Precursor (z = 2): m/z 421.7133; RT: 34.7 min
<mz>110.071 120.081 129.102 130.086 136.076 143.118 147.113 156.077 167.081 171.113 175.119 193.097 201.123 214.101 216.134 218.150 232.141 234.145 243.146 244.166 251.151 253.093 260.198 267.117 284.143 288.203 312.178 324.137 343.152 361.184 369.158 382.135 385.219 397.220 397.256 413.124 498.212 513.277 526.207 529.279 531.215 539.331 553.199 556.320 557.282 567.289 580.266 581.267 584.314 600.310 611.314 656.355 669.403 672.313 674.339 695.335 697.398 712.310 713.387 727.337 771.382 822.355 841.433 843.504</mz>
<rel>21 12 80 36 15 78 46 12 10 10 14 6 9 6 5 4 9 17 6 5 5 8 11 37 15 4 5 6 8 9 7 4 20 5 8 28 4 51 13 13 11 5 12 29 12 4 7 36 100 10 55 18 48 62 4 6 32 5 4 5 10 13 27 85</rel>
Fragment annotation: 110.071 [imm H]; 129.102 [y1-H2O]; 130.086 [y1-NH3]; 143.118 [a2]; 147.113 [y1]; 171.113 [b2]; 260.198 [y2]; 397.256 [y3]; 413.124 [internal-DC[Carbamidomethyl]H]; 526.207 [internal-IDC[Carbamidomethyl]H]; 557.282 [y4]; 672.313 [y5]
Peptide: GIDC[Carbamidomethyl]HIK
Confidence: high, 95%
Mods: carbamidomethylation on C4 | Elemental formula: C35H59N11O11S | Theoretical neutral mass: 841.4116 Da | Share of listed intensity explained: 32% | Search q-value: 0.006 | Order not shown by the fragments: G1-I2

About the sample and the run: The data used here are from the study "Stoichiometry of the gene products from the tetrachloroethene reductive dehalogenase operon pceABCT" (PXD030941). Digestion of the proteins employed trypsin. Instrument: Orbitrap Exploris 480.